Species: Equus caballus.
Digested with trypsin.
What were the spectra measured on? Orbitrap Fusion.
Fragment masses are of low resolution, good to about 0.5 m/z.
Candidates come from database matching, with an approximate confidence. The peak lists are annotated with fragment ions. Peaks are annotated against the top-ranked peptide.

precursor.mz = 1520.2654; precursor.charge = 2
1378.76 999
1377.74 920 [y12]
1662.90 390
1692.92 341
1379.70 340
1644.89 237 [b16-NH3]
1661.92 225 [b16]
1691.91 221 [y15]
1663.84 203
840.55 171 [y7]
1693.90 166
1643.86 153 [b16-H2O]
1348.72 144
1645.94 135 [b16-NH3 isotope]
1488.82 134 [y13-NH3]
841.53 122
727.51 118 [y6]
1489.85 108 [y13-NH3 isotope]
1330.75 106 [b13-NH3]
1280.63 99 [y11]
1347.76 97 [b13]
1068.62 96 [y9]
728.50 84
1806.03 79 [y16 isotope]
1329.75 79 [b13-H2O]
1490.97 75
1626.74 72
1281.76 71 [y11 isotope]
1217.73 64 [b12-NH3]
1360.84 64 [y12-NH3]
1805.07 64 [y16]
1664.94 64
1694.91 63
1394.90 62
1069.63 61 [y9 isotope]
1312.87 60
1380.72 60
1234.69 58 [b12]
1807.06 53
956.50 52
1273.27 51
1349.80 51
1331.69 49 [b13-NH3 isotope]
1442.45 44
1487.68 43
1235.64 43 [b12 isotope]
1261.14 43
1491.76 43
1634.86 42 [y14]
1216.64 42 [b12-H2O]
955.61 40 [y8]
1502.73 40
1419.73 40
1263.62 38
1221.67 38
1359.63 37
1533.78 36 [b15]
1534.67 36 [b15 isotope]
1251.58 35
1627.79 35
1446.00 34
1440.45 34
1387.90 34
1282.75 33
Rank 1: LGGTALAQC(cam)FSQIGEQPPDLDLPENLVR at M+1 [very likely]
Chemical formula: C132H212N36O44S
Monoisotopic mass: 3037.5179 Da
Explained intensity: 48%
Cleavages seen: 10 of 27
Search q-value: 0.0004
Protein match: Phosphoribosylformylglycinamidine synthase (PFAS, F7DW21)
Protein's organism: Equus caballus